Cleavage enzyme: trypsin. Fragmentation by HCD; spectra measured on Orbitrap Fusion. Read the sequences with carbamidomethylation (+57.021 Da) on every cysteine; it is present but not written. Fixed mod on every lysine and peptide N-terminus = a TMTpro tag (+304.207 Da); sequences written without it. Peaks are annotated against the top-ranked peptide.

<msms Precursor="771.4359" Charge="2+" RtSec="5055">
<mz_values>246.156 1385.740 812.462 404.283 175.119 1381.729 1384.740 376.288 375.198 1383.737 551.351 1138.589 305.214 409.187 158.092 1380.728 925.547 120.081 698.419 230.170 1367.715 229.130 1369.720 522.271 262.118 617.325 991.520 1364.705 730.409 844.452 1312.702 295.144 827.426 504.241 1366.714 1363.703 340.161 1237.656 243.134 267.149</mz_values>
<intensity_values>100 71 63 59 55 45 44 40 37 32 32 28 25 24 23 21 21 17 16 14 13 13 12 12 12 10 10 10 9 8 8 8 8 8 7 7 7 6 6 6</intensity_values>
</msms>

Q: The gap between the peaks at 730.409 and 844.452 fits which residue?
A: The peaks are 114.043 apart, matching asparagine (N) with residue mass 114.043.

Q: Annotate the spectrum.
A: 175.12 (y1 +R), 246.16 (y2 +A), 375.20 (y3 +E), 504.24 (y4 +E), 617.33 (y5 +L), 730.41 (y6 +I), 844.45 (y7 +N), 991.52 (y8 +F), 1138.59 (y9 +F), 404.28 (b1 +V), 551.35 (b2 +F), 698.42 (b3 +F), 812.46 (b4 +N), 925.55 (b5 +I), 158.09 (y1-17), 229.13 (y2-17), 827.43 (y7-17), 376.29 (a1), 243.13 (internal LE), 262.12 (internal FN), 267.15 (internal FF-28), 295.14 (internal FF), 409.19 (internal FFN), 522.27 (internal FFNI), 120.08 (immonium F), 305.21 (whole tag)

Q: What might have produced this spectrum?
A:
1. VFFNILEEAR | 0.99

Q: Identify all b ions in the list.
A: b1, b2, b3, b4 and b5.

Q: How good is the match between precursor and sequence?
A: Calc. m/z 771.4360, error -0.1 ppm.

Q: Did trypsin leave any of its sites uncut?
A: There are none.